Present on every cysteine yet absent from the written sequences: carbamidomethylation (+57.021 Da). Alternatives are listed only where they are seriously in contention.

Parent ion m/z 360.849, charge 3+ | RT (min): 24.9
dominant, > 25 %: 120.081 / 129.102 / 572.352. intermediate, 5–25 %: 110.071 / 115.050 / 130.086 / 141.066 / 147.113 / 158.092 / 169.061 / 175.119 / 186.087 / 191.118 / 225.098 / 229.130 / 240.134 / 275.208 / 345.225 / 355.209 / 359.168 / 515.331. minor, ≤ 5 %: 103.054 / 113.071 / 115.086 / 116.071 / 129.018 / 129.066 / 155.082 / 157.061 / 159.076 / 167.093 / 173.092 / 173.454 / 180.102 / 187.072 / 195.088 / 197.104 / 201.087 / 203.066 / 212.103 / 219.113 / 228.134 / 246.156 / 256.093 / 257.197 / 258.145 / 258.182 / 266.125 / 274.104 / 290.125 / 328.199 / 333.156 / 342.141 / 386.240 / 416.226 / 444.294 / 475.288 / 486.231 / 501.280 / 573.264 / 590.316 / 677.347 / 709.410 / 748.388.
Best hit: FANASDAEKK
Confidence: very high
Modifications: none
Molecular formula: C46H73N13O17
Bonds covered: 7 of 9
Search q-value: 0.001
Protein: Chaperone protein DnaJ (dnaJ, Q8RH03)
Protein's organism: Fusobacterium nucleatum
Order not shown by the fragments: F1-A2, A7-E8
Annotation:
imm F 120.081
y1-H2O+ 129.102
y1-NH3+ 130.086
y1+ 147.113
a2+ 191.118
b2+ 219.113
int(ASD-H2O) 256.093
y2-H2O+ 257.197
y2-NH3+ 258.182
int(ASD) 274.104
y2+ 275.208
b3+ 333.156
y3-H2O+ 386.240
y4+ 475.288
y5+ 590.316
y6+ 677.347
y7+ 748.388
Likely also present: GGATSHGAVVAR (3+, m/z 361.53): b2+ 115.050, y1+ 175.119, b3+ 186.087, y2+ 246.156, y3+ 345.225, y4+ 444.294, y5+ 515.331, y6+ 572.352, y7+ 709.410

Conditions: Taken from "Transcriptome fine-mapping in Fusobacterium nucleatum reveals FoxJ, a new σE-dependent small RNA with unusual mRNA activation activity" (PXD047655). The sample was prepared from Fusobacterium nucleatum subsp. nucleatum ATCC 23726. Sample details: strain: ATCC 23726; material: cells; genome: NZ_CP028109.1. Proteolytic enzyme: trypsin. Which instrument and fragmentation? Orbitrap Fusion and HCD.